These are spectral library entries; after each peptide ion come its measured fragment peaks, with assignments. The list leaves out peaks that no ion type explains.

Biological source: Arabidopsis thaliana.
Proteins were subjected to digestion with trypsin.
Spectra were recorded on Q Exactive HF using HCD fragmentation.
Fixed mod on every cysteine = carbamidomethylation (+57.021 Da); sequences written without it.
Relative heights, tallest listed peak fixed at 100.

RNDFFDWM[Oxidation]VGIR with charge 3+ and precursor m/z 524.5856
120.081 Th / 100 Imm-F; 159.092 Th / 19 Imm-W; 175.119 Th / 5 y1; 345.225 Th / 12 y3; 386.177 Th / 6 b3; 444.292 Th / 16 y4; 527.327 Th / 4 y5-CH4SO; 533.246 Th / 6 b4
591.329 Th / 6 y5; 680.310 Th / 4 b5; 795.341 Th / 20 b6
Reliability: almost certain

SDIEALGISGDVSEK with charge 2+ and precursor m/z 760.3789
129.103 Th / 10 y1-H2O; 147.113 Th / 4 y1; 175.071 Th / 4 a2; 201.087 Th / 4 internal EA; 203.067 Th / 10 b2; 243.135 Th / 13 internal IE; 288.156 Th / 4 a3; 298.143 Th / 4 b3-H2O
314.171 Th / 19 internal IEA; 316.151 Th / 21 b3; 363.187 Th / 22 y3; 373.174 Th / 4 internal ISGD; 427.180 Th / 5 b4-H2O; 429.199 Th / 4 internal DIEA; 445.194 Th / 14 b4; 462.259 Th / 14 y4
488.235 Th / 5 a5; 498.221 Th / 17 b5-H2O; 516.230 Th / 43 b5; 611.306 Th / 4 b6-H2O; 629.314 Th / 12 b6; 634.303 Th / 24 y6; 668.328 Th / 4 b7-H2O; 686.333 Th / 12 b7
721.338 Th / 50 y7; 834.426 Th / 18 y8; 891.443 Th / 100 y9; 1004.526 Th / 36 y10; 1075.564 Th / 26 y11; 1204.606 Th / 15 y12
Reliability: almost certain